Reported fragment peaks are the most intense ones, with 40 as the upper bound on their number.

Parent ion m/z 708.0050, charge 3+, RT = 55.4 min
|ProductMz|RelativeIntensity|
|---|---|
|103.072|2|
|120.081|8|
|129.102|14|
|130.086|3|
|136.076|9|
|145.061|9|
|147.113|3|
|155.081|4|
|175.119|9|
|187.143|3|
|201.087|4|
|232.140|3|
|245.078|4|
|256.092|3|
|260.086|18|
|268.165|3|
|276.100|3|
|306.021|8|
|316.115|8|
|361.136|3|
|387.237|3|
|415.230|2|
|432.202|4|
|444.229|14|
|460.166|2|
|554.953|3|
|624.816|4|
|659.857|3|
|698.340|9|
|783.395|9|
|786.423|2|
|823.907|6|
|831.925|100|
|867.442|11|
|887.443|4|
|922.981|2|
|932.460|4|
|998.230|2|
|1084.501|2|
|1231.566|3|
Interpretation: SGDEAPGLFFVDAERVPC(cam)R, confident
Modifications: carbamidomethylation on C18 | Explained intensity: 73% | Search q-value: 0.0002 | Protein match: Protein amnionless (AMN, Q9BXJ7) | Position in protein: 120-138 | Observed mass: 2120.993 Da
Matched peaks: 175.12 y1 | 432.20 y3 | 887.44 y7 | 444.23 y7²⁺ | 624.82 y10²⁺ | 698.34 y11²⁺ | 783.40 y13²⁺ | 831.93 y14²⁺ | 867.44 y15²⁺ | 145.06 b2 | 260.09 b3 | 460.17 b5 | 155.08 int. PG | 201.09 int. EA | 245.08 int. DE | 268.17 int. PGL | 316.12 int. DEA | 415.23 int. PGLF | 120.08 imm F

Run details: The biological material was derived from Homo sapiens. Sample conditions: run type: fraction series; material: kidney cortex biopsy, pooled; fraction: gel slice 16. Digested with trypsin. The instrument was Q Exactive HF.